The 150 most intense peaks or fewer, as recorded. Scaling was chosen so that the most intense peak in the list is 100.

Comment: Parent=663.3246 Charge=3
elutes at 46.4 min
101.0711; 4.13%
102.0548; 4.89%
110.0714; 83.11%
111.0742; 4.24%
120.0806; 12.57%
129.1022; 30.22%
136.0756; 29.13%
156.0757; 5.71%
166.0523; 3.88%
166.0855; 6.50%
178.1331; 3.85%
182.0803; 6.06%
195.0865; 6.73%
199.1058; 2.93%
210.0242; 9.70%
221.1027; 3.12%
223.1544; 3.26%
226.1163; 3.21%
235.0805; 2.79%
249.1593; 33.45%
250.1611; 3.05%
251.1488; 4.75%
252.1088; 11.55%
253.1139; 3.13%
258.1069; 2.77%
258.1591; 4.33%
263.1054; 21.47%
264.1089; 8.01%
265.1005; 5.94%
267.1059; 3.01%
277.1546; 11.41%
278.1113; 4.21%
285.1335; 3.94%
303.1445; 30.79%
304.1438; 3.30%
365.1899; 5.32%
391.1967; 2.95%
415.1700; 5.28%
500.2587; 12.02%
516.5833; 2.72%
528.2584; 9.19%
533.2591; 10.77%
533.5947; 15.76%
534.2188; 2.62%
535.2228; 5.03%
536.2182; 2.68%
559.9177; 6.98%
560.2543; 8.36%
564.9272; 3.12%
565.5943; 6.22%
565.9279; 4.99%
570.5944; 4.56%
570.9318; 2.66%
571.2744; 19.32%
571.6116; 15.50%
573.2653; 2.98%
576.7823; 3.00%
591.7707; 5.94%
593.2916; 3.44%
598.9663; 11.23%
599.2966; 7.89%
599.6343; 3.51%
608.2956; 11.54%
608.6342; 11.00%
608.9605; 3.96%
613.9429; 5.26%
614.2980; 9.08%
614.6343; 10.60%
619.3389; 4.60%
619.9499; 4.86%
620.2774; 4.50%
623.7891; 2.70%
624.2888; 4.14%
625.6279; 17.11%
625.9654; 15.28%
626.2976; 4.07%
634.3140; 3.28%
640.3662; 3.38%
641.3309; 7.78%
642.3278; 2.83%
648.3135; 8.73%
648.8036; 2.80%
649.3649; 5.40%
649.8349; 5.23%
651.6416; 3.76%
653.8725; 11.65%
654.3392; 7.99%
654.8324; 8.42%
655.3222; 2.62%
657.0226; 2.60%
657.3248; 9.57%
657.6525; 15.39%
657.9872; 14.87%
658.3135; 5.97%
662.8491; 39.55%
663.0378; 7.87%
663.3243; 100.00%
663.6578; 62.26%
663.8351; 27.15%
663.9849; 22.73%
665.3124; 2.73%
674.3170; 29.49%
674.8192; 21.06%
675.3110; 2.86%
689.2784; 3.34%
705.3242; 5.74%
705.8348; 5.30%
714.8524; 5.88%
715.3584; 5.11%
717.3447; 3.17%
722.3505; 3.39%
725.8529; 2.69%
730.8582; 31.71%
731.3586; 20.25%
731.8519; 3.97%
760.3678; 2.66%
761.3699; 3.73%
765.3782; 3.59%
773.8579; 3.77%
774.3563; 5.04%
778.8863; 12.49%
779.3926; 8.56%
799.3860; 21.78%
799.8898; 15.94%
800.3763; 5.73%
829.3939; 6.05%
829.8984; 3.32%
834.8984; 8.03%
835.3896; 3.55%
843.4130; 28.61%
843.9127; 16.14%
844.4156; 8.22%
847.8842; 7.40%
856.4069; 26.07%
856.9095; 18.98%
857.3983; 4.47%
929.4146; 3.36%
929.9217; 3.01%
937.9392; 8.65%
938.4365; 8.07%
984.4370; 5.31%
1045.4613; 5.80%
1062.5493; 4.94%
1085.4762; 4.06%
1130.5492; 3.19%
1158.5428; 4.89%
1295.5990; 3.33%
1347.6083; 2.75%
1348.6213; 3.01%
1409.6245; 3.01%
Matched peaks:
166.09: y1 +F
303.14: y2 +H
560.25: y4 +QE
689.28: y5 +E
573.27: y9(2+)
623.79: y10(2+) +T
1347.61: y11 +T
674.32: y11(2+)
730.86: y12(2+) +I
799.39: y13(2+) +H
533.26: y13(3+)
856.41: y14(2+) +N
571.27: y14(3+)
937.94: y15(2+) +Y
625.63: y15(3+)
277.15: b2 +IY
391.20: b3 +N
528.26: b4 +H
641.33: b5 +I
714.85: b12(2+)
778.89: b13(2+) +Q
843.41: b14(2+) +E
285.13: y2-H2O
665.31: y11-H2O(2+)
722.35: y12-NH3(2+)
847.88: y14-NH3(2+)
929.41: y15-NH3(2+)
834.90: b14-NH3(2+)
249.16: a2
500.26: a4
657.32: prec-H2O(3+)
657.65: prec-NH3(3+)
663.32: prec(3+)
223.15: int(HI-CO)
251.15: int(HI)
252.11: int(NH)
258.11: int(EQ)
267.11: int(EH)
278.11: int(YN)
365.19: int(NHI)
415.17: int(YNH)
101.07: Q immonium
102.05: E immonium
110.07: H immonium
120.08: F immonium
136.08: Y immonium
111.07: H immonium+i
250.16: a2+i
253.11: int(NH)+i
533.59: y13(3+)+i
571.61: y14(3+)+i
624.29: y10(2+)+i
625.97: y15(3+)+i
626.30: y15(3+)+2i
657.99: prec-NH3(3+)+i
663.66: prec(3+)+i
674.82: y11(2+)+i
715.36: b12(2+)+i
731.36: y12(2+)+i
779.39: b13(2+)+i
799.89: y13(2+)+i
843.91: b14(2+)+i
844.42: b14(2+)+2i
856.91: y14(2+)+i
929.92: y15-NH3(2+)+i
938.44: y15(2+)+i
1348.62: y11+i
Proposed peptide: IYNHITTRVNSEQEHF
Assignment confidence: confident, 99%
Molecular formula: C87H130N26O28; Mass error: -1.4 ppm; Intensity explained: 64%; Bond coverage: 12 of 15; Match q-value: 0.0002; Organism: Homo sapiens; Neutral mass: 1986.952 Da

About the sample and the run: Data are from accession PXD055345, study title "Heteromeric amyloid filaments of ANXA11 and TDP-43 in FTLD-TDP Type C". The biological source of the sample is Homo sapiens. Experimental condition: material: prefrontal cortex, sarkosyl-insoluble filament extract; clinical group: FTLD-TDP type C; extract: sarkosyl-insoluble, chymotrypsin digest; fraction: 4. For digestion, chymotrypsin was used. Setup: Q Exactive Plus, HCD.